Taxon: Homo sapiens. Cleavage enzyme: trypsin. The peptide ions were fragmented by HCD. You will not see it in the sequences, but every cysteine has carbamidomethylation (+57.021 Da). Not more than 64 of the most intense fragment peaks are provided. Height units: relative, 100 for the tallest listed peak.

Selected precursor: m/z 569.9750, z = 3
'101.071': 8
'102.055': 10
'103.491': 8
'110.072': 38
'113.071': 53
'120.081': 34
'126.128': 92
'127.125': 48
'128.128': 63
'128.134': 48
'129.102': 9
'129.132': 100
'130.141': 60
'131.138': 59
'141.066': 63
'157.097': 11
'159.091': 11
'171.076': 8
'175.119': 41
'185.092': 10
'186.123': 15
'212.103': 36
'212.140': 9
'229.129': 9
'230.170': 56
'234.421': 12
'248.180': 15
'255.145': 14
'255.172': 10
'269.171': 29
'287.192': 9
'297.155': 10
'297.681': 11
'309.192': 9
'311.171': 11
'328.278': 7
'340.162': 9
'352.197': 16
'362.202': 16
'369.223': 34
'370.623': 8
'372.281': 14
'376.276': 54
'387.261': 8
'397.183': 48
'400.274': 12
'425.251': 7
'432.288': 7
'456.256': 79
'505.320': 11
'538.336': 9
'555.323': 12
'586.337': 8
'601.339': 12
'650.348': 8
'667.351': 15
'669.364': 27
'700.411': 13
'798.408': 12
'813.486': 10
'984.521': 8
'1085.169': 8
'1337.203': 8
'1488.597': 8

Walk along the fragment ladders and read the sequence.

A precursor at m/z 569.9750 with charge 3+ means a neutral mass of 1706.903 Da.

From a start of water plus a proton (19.018), the y ions read from the C-terminal end:
y1 175.119: +156.101 = R
y3 369.223: +194.104 = a mass that would fit P + P
y4 456.256: +87.033 = S
y5 555.323: +99.067 = V
y6 669.364: +114.041 = N
y7 798.408: +129.044 = E
Delta mass, final y ion to intact peptide (MH+): 909.50 = unidentified residues

b ions in order from the N-terminus, measured from a proton (1.007):
b1 141.066: +140.059 = P with the terminal +43.01
b2 212.103: +71.037 = A
b3 340.162: +128.059 = Q
b4 397.183: +57.021 = G

Across the two ladders, b 397.183 to the complement of y 798.408: 513.33 = unidentified residues

That gives [Carbamyl]-PAQG[513.33 Da]ENVS[194.104 Da]R; these steps do not settle the rest.

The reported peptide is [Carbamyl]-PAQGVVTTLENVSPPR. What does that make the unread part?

513.33 Da is VVTTL, whose residues add up to 513.316.
194.104 Da is PP, whose residues add up to 194.106.
The peptide's calculated mass is 1706.895 Da.

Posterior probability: 99%
Ions assigned:
ion	m/z
y1	175.119
y3	369.223
y4	456.256
y5	555.323
y6	669.364
y7	798.408
b1	141.066
b2	212.103
b3	340.162
b4	397.183
y2-NH3	255.145
y3-NH3	352.197
a1	113.071
immonium Q	101.071
immonium E	102.055